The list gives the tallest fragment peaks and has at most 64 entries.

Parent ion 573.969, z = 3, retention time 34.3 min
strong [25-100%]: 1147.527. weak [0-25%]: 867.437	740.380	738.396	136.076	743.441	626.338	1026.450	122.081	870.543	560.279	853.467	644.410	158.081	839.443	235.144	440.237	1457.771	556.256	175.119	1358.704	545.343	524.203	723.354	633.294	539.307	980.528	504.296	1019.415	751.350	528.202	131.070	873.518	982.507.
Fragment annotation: 175.119 = y1 +R, 440.237 = y3 +QH, 539.307 = y4 +V, 626.338 = y5 +S, 740.380 = y6 +N, 853.467 = y7 +L, 982.507 = y8 +E, 504.296 = b4, 738.396 = b6 +AY, 867.437 = b7 +E, 980.528 = b8 +L, 723.354 = y6-NH3, 839.443 = a7, 136.076 = Imm-Y
Likeliest peptide: RAYIAYELNSVQHR (near certain, 99%)
Calculated monoisotopic mass: 1718.8853 Da
Backbone bonds with an ion: 8 of 13
Protein: Acetyl-CoA carboxylase 1 (ACACA, Q13085)
Position in protein: 1156-1169
Species: Homo sapiens
Order not fixed by the main ion series: R1-I4, A5-Y6, Q12-H13

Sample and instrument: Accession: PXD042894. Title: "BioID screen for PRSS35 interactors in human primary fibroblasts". The sample was sourced from Homo sapiens. Recorded for this sample: strain: primary fibroblasts; material: cells; genotype: doxycycline-inducible PRSS35-BirA-HA; treatment: vehicle (DMSO) + biotin; dose: 50 uM biotin; time: 16 h pre-treatment then 24 h with biotin; extract: streptavidin pull-down of biotinylated proteins. The peptides result from digestion with trypsin. MS instrument: Q Exactive HF.